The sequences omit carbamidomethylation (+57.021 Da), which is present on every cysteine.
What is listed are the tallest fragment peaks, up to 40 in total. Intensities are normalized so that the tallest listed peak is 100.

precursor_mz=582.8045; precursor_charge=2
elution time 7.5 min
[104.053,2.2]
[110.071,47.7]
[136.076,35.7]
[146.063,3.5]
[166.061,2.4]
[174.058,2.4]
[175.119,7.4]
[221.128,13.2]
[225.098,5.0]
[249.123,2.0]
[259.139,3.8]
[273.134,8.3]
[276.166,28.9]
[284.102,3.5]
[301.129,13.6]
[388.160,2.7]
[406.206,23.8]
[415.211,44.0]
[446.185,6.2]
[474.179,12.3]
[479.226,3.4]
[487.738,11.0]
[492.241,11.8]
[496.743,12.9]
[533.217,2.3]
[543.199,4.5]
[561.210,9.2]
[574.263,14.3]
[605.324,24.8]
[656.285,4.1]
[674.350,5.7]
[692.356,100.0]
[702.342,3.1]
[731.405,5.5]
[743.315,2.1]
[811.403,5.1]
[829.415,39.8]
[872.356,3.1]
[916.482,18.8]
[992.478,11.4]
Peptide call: TFGQNSEIIR (good, 90%)
Formula: C50H81N15O17; Calculated mass: 1163.5935 Da; Mass error: +0.8 ppm; Matched intensity: 8%; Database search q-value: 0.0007; Neutral mass: 1163.594 Da; Order taken from the database: T1-F2, G3-Q4, N5-I9
Assignments:
y1: 175.119
y6: 731.405
y8: 916.482
b2: 249.123
a2: 221.128

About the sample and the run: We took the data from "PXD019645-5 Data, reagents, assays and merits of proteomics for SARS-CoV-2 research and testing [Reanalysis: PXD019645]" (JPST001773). Proteins were subjected to digestion with trypsin. Spectrometer: Orbitrap Fusion Lumos.